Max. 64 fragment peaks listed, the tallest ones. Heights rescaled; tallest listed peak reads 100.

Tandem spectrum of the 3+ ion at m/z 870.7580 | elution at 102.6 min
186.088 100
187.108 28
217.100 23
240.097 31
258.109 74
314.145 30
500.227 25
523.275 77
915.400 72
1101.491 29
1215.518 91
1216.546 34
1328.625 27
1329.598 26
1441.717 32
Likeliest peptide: GQQWIADELQLINWGGYDGGPHR
Chance of being right: 90%
Modified residues: none | Formula: C117H168N34O35 | Calculated monoisotopic mass: 2609.2411 Da | Mass error: +4.2 ppm | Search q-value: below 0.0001 | Neutral mass: 2609.252 Da
Annotation:
  186.088 b2
  314.145 b3
  500.227 b4
  523.275 y5
  915.400 y9
  1101.491 y10
  1215.518 y11
  1328.625 y12
  1441.717 y13

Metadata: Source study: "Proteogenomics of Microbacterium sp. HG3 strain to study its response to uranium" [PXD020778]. The material is from Microbacterium sp. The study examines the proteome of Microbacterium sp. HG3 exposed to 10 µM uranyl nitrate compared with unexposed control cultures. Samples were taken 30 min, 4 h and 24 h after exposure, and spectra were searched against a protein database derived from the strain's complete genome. Recorded for this sample: strain: HG3. Peptides were produced with trypsin as the protease. These spectra were measured on Q Exactive HF.